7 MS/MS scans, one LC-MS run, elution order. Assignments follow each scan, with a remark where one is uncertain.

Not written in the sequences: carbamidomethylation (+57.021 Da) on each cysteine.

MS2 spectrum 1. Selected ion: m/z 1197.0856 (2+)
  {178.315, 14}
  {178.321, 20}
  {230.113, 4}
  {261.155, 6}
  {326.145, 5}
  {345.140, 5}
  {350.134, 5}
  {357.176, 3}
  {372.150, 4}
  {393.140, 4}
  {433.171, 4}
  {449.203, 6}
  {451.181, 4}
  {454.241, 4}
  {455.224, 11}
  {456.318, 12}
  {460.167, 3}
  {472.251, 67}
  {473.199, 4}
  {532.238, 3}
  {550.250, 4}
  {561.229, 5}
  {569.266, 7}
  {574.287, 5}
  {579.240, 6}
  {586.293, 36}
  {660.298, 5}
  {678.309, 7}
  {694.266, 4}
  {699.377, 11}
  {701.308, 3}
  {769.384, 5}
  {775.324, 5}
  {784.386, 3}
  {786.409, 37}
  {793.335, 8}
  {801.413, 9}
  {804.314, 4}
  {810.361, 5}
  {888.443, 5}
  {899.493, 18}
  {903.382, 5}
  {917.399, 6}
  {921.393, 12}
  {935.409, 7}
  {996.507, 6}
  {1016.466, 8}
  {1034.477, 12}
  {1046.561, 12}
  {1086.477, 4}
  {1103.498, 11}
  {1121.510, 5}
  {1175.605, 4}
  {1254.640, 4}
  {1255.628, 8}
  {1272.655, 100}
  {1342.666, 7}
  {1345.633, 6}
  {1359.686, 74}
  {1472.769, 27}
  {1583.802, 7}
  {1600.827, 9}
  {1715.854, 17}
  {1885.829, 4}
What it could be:
  VSFDTQDQLSPEFLSLNPNNK | 0.99
Mods: none | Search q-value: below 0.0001
What each peak is:
  {178.315, 14} none
  {178.321, 20} none
  {230.113, 4} internal-TQ
  {261.155, 6} y(2)
  {326.145, 5} internal-NPN
  {345.140, 5} internal-DTQ
  {350.134, 5} internal-SFD
  {357.176, 3} internal-DQL
  {372.150, 4} internal-QDQ
  {393.140, 4} none
  {433.171, 4} none
  {449.203, 6} b(4)
  {451.181, 4} internal-SFDT
  {454.241, 4} y(4)-H2O
  {455.224, 11} y(4)-NH3
  {456.318, 12} none
  {460.167, 3} internal-DTQD
  {472.251, 67} y(4)
  {473.199, 4} internal-TQDQ
  {532.238, 3} b(5)-H2O
  {550.250, 4} b(5)
  {561.229, 5} none
  {569.266, 7} y(5)-NH3
  {574.287, 5} internal-PEFLS
  {579.240, 6} none
  {586.293, 36} y(5)
  {660.298, 5} b(6)-H2O
  {678.309, 7} b(6)
  {694.266, 4} none
  {699.377, 11} y(6)
  {701.308, 3} none
  {769.384, 5} y(7)-NH3
  {775.324, 5} b(7)-H2O
  {784.386, 3} none
  {786.409, 37} y(7)
  {793.335, 8} b(7)
  {801.413, 9} none
  {804.314, 4} none
  {810.361, 5} none
  {888.443, 5} none
  {899.493, 18} y(8)
  {903.382, 5} b(8)-H2O
  {917.399, 6} none
  {921.393, 12} b(8)
  {935.409, 7} none
  {996.507, 6} none
  {1016.466, 8} b(9)-H2O
  {1034.477, 12} b(9)
  {1046.561, 12} y(9)
  {1086.477, 4} none
  {1103.498, 11} b(10)-H2O
  {1121.510, 5} b(10)
  {1175.605, 4} y(10)
  {1254.640, 4} y(11)-H2O
  {1255.628, 8} y(11)-NH3
  {1272.655, 100} y(11)
  {1342.666, 7} y(12)-NH3
  {1345.633, 6} none
  {1359.686, 74} y(12)
  {1472.769, 27} y(13)
  {1583.802, 7} y(14)-NH3
  {1600.827, 9} y(14)
  {1715.854, 17} y(15)
  {1885.829, 4} none

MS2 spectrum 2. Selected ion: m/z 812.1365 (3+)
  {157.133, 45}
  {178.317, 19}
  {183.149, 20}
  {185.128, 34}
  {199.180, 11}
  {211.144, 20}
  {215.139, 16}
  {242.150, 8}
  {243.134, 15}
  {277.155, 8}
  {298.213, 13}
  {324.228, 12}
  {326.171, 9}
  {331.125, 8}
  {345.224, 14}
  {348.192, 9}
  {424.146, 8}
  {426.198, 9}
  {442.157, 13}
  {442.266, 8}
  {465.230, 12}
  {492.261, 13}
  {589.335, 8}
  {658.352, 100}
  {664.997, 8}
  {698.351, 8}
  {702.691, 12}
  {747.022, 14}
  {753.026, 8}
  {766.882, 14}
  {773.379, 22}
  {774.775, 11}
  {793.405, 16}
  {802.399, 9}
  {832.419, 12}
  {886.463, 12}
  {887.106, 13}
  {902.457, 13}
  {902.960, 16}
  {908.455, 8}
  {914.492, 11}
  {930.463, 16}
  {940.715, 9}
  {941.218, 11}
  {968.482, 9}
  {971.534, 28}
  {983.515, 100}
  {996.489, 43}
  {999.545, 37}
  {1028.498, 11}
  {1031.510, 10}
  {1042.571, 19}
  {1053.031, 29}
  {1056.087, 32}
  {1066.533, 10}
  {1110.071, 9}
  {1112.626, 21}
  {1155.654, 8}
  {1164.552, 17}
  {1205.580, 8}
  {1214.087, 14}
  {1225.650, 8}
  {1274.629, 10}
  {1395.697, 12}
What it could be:
  LPILGIELPRPAKPLLDYMER | 0.60
  something else | 0.40
What each peak is:
  {157.133, 45} none
  {178.317, 19} none
  {183.149, 20} a(2)
  {185.128, 34} none
  {199.180, 11} none
  {211.144, 20} b(2)
  {215.139, 16} none
  {242.150, 8} none
  {243.134, 15} none
  {277.155, 8} none
  {298.213, 13} none
  {324.228, 12} b(3)
  {326.171, 9} none
  {331.125, 8} none
  {345.224, 14} none
  {348.192, 9} none
  {424.146, 8} none
  {426.198, 9} none
  {442.157, 13} none
  {442.266, 8} none
  {465.230, 12} none
  {492.261, 13} none
  {589.335, 8} none
  {658.352, 100} none
  {664.997, 8} none
  {698.351, 8} none
  {702.691, 12} none
  {747.022, 14} none
  {753.026, 8} none
  {766.882, 14} none
  {773.379, 22} none
  {774.775, 11} none
  {793.405, 16} none
  {802.399, 9} none
  {832.419, 12} none
  {886.463, 12} none
  {887.106, 13} none
  {902.457, 13} none
  {902.960, 16} none
  {908.455, 8} none
  {914.492, 11} y(15)^2
  {930.463, 16} none
  {940.715, 9} none
  {941.218, 11} none
  {968.482, 9} none
  {971.534, 28} none
  {983.515, 100} none
  {996.489, 43} none
  {999.545, 37} y(17)^2
  {1028.498, 11} none
  {1031.510, 10} none
  {1042.571, 19} none
  {1053.031, 29} none
  {1056.087, 32} y(18)^2
  {1066.533, 10} none
  {1110.071, 9} none
  {1112.626, 21} y(19)^2
  {1155.654, 8} none
  {1164.552, 17} none
  {1205.580, 8} none
  {1214.087, 14} none
  {1225.650, 8} none
  {1274.629, 10} none
  {1395.697, 12} none

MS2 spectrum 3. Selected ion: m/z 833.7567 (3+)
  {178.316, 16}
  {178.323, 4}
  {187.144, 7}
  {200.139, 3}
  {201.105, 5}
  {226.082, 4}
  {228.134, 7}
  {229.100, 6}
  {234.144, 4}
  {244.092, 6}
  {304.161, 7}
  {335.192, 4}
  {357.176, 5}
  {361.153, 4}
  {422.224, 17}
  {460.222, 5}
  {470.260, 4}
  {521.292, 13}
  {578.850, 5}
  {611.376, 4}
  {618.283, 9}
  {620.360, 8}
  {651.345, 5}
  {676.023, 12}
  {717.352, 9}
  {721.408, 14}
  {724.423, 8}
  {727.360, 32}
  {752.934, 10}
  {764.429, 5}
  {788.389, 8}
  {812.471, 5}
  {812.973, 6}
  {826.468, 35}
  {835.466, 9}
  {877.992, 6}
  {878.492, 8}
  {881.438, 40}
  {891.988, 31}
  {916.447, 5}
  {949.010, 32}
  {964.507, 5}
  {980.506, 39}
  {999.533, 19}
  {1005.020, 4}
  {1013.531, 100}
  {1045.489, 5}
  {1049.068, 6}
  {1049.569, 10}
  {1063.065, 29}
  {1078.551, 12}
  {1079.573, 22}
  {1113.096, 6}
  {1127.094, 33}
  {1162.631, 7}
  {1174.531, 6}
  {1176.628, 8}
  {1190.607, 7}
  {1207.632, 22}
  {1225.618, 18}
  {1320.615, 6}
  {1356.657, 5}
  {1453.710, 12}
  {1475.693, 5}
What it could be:
  GLDALLSGPTVTSLEEQAVQADER | 0.90
Mods: none | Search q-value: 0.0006
What each peak is:
  {178.316, 16} none
  {178.323, 4} none
  {187.144, 7} none
  {200.139, 3} none
  {201.105, 5} none
  {226.082, 4} none
  {228.134, 7} none
  {229.100, 6} none
  {234.144, 4} none
  {244.092, 6} none
  {304.161, 7} y(2)
  {335.192, 4} none
  {357.176, 5} b(4)
  {361.153, 4} none
  {422.224, 17} none
  {460.222, 5} none
  {470.260, 4} b(5)
  {521.292, 13} none
  {578.850, 5} none
  {611.376, 4} none
  {618.283, 9} y(5)
  {620.360, 8} none
  {651.345, 5} none
  {676.023, 12} none
  {717.352, 9} y(6)
  {721.408, 14} none
  {724.423, 8} none
  {727.360, 32} none
  {752.934, 10} none
  {764.429, 5} none
  {788.389, 8} y(7)
  {812.471, 5} none
  {812.973, 6} none
  {826.468, 35} none
  {835.466, 9} none
  {877.992, 6} none
  {878.492, 8} none
  {881.438, 40} none
  {891.988, 31} none
  {916.447, 5} y(8)
  {949.010, 32} none
  {964.507, 5} none
  {980.506, 39} none
  {999.533, 19} none
  {1005.020, 4} none
  {1013.531, 100} none
  {1045.489, 5} y(9)
  {1049.068, 6} none
  {1049.569, 10} none
  {1063.065, 29} none
  {1078.551, 12} none
  {1079.573, 22} none
  {1113.096, 6} none
  {1127.094, 33} none
  {1162.631, 7} none
  {1174.531, 6} y(10)
  {1176.628, 8} none
  {1190.607, 7} none
  {1207.632, 22} none
  {1225.618, 18} none
  {1320.615, 6} none
  {1356.657, 5} none
  {1453.710, 12} none
  {1475.693, 5} y(13)
Looks chimeric with: LIDRPIRPLFPEGFMNEVQVVCTVVSTSK [z=4] - 234.144 (y(2)); 335.192 (y(3)); 422.224 (y(4)); 521.292 (y(5)); 620.360 (y(6)); 721.408 (y(7)); 881.438 (y(8)); 980.506 (y(9)); 1079.573 (y(10)); 1207.632 (y(11))

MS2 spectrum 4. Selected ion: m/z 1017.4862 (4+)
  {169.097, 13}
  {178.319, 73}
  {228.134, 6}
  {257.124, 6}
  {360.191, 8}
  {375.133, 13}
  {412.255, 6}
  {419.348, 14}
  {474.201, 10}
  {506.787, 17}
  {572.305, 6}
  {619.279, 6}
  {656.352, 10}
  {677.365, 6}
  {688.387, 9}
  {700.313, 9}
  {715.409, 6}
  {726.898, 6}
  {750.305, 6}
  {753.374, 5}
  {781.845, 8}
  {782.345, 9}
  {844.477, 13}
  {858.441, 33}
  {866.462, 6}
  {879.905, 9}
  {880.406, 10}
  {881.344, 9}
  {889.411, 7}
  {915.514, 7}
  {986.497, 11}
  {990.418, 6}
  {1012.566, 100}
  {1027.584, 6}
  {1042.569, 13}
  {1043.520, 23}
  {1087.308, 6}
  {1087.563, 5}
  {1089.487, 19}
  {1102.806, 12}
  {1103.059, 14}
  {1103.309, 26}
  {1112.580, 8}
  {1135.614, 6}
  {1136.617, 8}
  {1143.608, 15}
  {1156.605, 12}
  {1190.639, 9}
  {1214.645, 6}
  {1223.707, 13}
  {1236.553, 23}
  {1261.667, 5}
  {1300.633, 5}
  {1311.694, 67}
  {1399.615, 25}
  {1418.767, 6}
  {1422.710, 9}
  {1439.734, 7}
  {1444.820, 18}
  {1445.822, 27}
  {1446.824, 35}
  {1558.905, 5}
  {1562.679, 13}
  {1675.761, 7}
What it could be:
  KMTEEQQDVFYYITVMNESYQQPAMPAGVEEGIIK | 0.90
Mods: none | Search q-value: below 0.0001
What each peak is:
  {169.097, 13} internal-PA
  {178.319, 73} none
  {228.134, 6} internal-AGV
  {257.124, 6} internal-QQ
  {360.191, 8} none
  {375.133, 13} internal-MNE
  {412.255, 6} none
  {419.348, 14} none
  {474.201, 10} internal-FYY
  {506.787, 17} y(10)^2
  {572.305, 6} y(11)^2
  {619.279, 6} b(5)
  {656.352, 10} y(13)^2
  {677.365, 6} none
  {688.387, 9} y(6)
  {700.313, 9} b(11)^2
  {715.409, 6} none
  {726.898, 6} none
  {750.305, 6} none
  {753.374, 5} none
  {781.845, 8} b(12)^2
  {782.345, 9} b(12)^2 M+1
  {844.477, 13} y(8)
  {858.441, 33} none
  {866.462, 6} none
  {879.905, 9} b(14)-H2O^2
  {880.406, 10} b(14)-H2O^2 M+1
  {881.344, 9} none
  {889.411, 7} none
  {915.514, 7} y(9)
  {986.497, 11} none
  {990.418, 6} b(8)
  {1012.566, 100} y(10)
  {1027.584, 6} none
  {1042.569, 13} none
  {1043.520, 23} none
  {1087.308, 6} none
  {1087.563, 5} none
  {1089.487, 19} b(9)
  {1102.806, 12} none
  {1103.059, 14} none
  {1103.309, 26} none
  {1112.580, 8} none
  {1135.614, 6} none
  {1136.617, 8} none
  {1143.608, 15} y(11)
  {1156.605, 12} none
  {1190.639, 9} none
  {1214.645, 6} y(12)
  {1223.707, 13} none
  {1236.553, 23} b(10)
  {1261.667, 5} none
  {1300.633, 5} none
  {1311.694, 67} y(13)
  {1399.615, 25} b(11)
  {1418.767, 6} none
  {1422.710, 9} none
  {1439.734, 7} none
  {1444.820, 18} none
  {1445.822, 27} none
  {1446.824, 35} none
  {1558.905, 5} none
  {1562.679, 13} b(12)
  {1675.761, 7} b(13)

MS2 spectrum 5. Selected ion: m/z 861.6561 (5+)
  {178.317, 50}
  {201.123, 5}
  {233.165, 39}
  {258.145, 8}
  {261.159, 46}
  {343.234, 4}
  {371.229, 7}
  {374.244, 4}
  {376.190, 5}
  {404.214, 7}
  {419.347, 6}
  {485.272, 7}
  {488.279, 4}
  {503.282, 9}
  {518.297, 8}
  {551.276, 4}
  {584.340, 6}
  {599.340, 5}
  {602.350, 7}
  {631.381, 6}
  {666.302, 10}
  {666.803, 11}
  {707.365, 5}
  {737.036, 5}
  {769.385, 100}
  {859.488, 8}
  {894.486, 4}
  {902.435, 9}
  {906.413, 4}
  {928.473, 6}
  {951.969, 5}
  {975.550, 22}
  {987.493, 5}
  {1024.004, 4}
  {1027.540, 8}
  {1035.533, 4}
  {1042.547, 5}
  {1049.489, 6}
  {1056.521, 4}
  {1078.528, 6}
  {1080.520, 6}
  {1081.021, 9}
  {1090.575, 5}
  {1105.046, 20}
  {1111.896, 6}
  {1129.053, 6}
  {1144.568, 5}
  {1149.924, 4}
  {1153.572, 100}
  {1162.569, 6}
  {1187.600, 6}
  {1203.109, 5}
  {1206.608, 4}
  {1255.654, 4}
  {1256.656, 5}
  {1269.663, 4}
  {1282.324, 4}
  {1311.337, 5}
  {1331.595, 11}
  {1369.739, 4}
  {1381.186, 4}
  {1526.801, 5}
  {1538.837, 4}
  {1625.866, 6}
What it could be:
  IFISGLLDITDNLKDGALVPPANVVRHDDDDPYLVVAADK | 0.90
Mods: none | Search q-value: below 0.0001
What each peak is:
  {178.317, 50} none
  {201.123, 5} internal-IS
  {233.165, 39} a(2)
  {258.145, 8} internal-ISG
  {261.159, 46} b(2)
  {343.234, 4} none
  {371.229, 7} internal-ISGL
  {374.244, 4} b(3)
  {376.190, 5} none
  {404.214, 7} y(4)
  {419.347, 6} none
  {485.272, 7} y(5)-H2O
  {488.279, 4} y(9)^2
  {503.282, 9} y(5)
  {518.297, 8} b(5)
  {551.276, 4} none
  {584.340, 6} y(6)-H2O
  {599.340, 5} none
  {602.350, 7} y(6)
  {631.381, 6} b(6)
  {666.302, 10} none
  {666.803, 11} none
  {707.365, 5} none
  {737.036, 5} y(20)^3
  {769.385, 100} y(21)^3
  {859.488, 8} b(8)
  {894.486, 4} none
  {902.435, 9} none
  {906.413, 4} none
  {928.473, 6} none
  {951.969, 5} none
  {975.550, 22} y(9)
  {987.493, 5} none
  {1024.004, 4} none
  {1027.540, 8} none
  {1035.533, 4} none
  {1042.547, 5} none
  {1049.489, 6} none
  {1056.521, 4} y(19)^2
  {1078.528, 6} none
  {1080.520, 6} none
  {1081.021, 9} none
  {1090.575, 5} y(10)
  {1105.046, 20} y(20)^2
  {1111.896, 6} none
  {1129.053, 6} none
  {1144.568, 5} y(21)-H2O^2
  {1149.924, 4} none
  {1153.572, 100} y(21)^2
  {1162.569, 6} none
  {1187.600, 6} y(33)^3
  {1203.109, 5} y(22)^2
  {1206.608, 4} none
  {1255.654, 4} none
  {1256.656, 5} none
  {1269.663, 4} none
  {1282.324, 4} none
  {1311.337, 5} none
  {1331.595, 11} none
  {1369.739, 4} none
  {1381.186, 4} y(26)^2
  {1526.801, 5} none
  {1538.837, 4} none
  {1625.866, 6} none

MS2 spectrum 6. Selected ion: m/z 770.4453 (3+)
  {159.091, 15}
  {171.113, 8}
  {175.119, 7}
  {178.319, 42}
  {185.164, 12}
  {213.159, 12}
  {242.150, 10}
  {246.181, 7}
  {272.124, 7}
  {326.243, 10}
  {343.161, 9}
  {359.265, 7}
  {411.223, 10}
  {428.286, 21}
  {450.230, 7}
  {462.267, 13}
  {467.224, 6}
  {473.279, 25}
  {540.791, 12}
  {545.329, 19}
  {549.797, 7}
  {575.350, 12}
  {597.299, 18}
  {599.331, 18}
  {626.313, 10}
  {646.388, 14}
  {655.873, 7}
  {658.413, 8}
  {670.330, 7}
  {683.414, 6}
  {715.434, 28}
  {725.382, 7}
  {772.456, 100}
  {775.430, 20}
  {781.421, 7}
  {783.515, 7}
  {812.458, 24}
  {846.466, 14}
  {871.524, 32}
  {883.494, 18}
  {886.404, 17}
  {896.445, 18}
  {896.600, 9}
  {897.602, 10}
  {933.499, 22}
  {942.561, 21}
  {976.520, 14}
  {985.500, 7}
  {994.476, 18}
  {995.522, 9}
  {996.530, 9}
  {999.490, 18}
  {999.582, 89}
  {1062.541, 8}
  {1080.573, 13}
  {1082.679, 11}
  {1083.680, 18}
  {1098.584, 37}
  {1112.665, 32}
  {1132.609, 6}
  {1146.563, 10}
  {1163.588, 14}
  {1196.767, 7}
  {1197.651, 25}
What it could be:
  VILM[+15.9949]PLEASQVIGAVGGIGEIVK | 0.99
Mods: oxidation on M4 | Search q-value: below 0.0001
What each peak is:
  {159.091, 15} none
  {171.113, 8} internal-IG
  {175.119, 7} none
  {178.319, 42} none
  {185.164, 12} a(2)
  {213.159, 12} b(2)
  {242.150, 10} internal-IGA
  {246.181, 7} y(2)
  {272.124, 7} none
  {326.243, 10} b(3)
  {343.161, 9} none
  {359.265, 7} y(3)
  {411.223, 10} internal-PLEA
  {428.286, 21} none
  {450.230, 7} none
  {462.267, 13} none
  {467.224, 6} none
  {473.279, 25} b(4)
  {540.791, 12} none
  {545.329, 19} y(5)
  {549.797, 7} none
  {575.350, 12} none
  {597.299, 18} none
  {599.331, 18} none
  {626.313, 10} internal-PLEASQ
  {646.388, 14} none
  {655.873, 7} none
  {658.413, 8} y(6)
  {670.330, 7} none
  {683.414, 6} b(6)
  {715.434, 28} y(7)
  {725.382, 7} none
  {772.456, 100} y(8)
  {775.430, 20} none
  {781.421, 7} none
  {783.515, 7} none
  {812.458, 24} b(7)
  {846.466, 14} none
  {871.524, 32} y(9)
  {883.494, 18} b(8)
  {886.404, 17} none
  {896.445, 18} none
  {896.600, 9} none
  {897.602, 10} none
  {933.499, 22} none
  {942.561, 21} y(10)
  {976.520, 14} none
  {985.500, 7} none
  {994.476, 18} none
  {995.522, 9} none
  {996.530, 9} none
  {999.490, 18} none
  {999.582, 89} y(11)
  {1062.541, 8} none
  {1080.573, 13} b(10)-H2O
  {1082.679, 11} none
  {1083.680, 18} none
  {1098.584, 37} b(10)
  {1112.665, 32} y(12)
  {1132.609, 6} none
  {1146.563, 10} none
  {1163.588, 14} none
  {1196.767, 7} none
  {1197.651, 25} b(11)
Looks chimeric with: SHGQFISELFTESAEALSSLR [z=3] - 175.119 (y(1)); 462.267 (y(4)); 575.350 (y(5)); 646.388 (y(6)); 670.330 (b(6)); 775.430 (y(7)); 846.466 (y(8)); 886.404 (b(8)); 933.499 (y(9)); 999.490 (b(9)); 1062.541 (y(10)); 1146.563 (b(10)); 1163.588 (y(11))

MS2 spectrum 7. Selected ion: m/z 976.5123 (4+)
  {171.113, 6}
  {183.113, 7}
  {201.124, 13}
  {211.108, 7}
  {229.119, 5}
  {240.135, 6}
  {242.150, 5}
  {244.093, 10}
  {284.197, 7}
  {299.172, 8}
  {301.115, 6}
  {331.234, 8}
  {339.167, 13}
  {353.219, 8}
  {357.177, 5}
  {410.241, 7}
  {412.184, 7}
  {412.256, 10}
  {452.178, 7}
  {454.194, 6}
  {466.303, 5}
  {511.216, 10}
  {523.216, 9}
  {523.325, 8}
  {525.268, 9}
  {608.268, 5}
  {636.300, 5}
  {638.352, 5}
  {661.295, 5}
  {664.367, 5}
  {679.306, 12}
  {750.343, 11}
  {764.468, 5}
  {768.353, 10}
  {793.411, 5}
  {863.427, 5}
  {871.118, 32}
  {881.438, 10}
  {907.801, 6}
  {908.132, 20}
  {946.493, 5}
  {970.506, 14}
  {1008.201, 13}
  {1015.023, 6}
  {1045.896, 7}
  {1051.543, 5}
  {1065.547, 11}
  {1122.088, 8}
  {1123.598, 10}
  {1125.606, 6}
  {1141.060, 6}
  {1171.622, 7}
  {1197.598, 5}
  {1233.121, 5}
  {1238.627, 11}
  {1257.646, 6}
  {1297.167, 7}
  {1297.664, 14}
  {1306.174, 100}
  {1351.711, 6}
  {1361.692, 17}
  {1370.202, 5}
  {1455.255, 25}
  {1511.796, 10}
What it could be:
  EVQDGPAALIGLQPGDVITHLNNQAIDTTKEFADIAK | 0.99
Mods: none | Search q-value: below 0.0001
What each peak is:
  {171.113, 6} internal-IG
  {183.113, 7} none
  {201.124, 13} a(2)
  {211.108, 7} b(2)-H2O
  {229.119, 5} b(2)
  {240.135, 6} internal-PAA
  {242.150, 5} internal-LQ
  {244.093, 10} internal-QD
  {284.197, 7} internal-LIG
  {299.172, 8} internal-GLQ
  {301.115, 6} internal-QDG
  {331.234, 8} y(3)
  {339.167, 13} b(3)-H2O
  {353.219, 8} internal-PAAL
  {357.177, 5} b(3)
  {410.241, 7} none
  {412.184, 7} none
  {412.256, 10} internal-IGLQ
  {452.178, 7} none
  {454.194, 6} b(4)-H2O
  {466.303, 5} internal-PAALI
  {511.216, 10} b(5)-H2O
  {523.216, 9} none
  {523.325, 8} internal-PAALIG
  {525.268, 9} none
  {608.268, 5} b(6)-H2O
  {636.300, 5} none
  {638.352, 5} none
  {661.295, 5} none
  {664.367, 5} y(6)
  {679.306, 12} b(7)-H2O
  {750.343, 11} b(8)-H2O
  {764.468, 5} none
  {768.353, 10} b(8)
  {793.411, 5} y(7)
  {863.427, 5} b(9)-H2O
  {871.118, 32} y(24)^3
  {881.438, 10} b(9)
  {907.801, 6} none
  {908.132, 20} none
  {946.493, 5} y(17)^2
  {970.506, 14} y(27)^3
  {1008.201, 13} y(28)^3
  {1015.023, 6} y(18)^2
  {1045.896, 7} y(29)^3
  {1051.543, 5} b(11)
  {1065.547, 11} y(19)^2
  {1122.088, 8} y(20)^2
  {1123.598, 10} y(10)
  {1125.606, 6} y(32)^3
  {1141.060, 6} none
  {1171.622, 7} y(21)^2
  {1197.598, 5} none
  {1233.121, 5} none
  {1238.627, 11} y(11)
  {1257.646, 6} y(23)^2
  {1297.167, 7} y(24)-H2O^2
  {1297.664, 14} y(24)-NH3^2
  {1306.174, 100} y(24)^2
  {1351.711, 6} y(12)
  {1361.692, 17} y(25)-NH3^2
  {1370.202, 5} y(25)^2
  {1455.255, 25} y(27)^2
  {1511.796, 10} y(28)^2

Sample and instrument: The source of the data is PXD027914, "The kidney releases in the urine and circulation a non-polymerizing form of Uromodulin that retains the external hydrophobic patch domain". The study asks whether a non-polymerizing form of uromodulin that keeps the external hydrophobic patch (THP+EHP) exists in urine and serum. Uromodulin was immunoprecipitated from human urine (after removing polymerizing THP) or from serum and digested with trypsin or chymotrypsin to map its C terminus by LC-MS/MS with different fragmentation modes. The sample: organism: Homo sapiens; method: Orbitrap Fusion Lumos, trypsin digest, EThcD. Digestion protease: trypsin. Fragmentation used: HCD.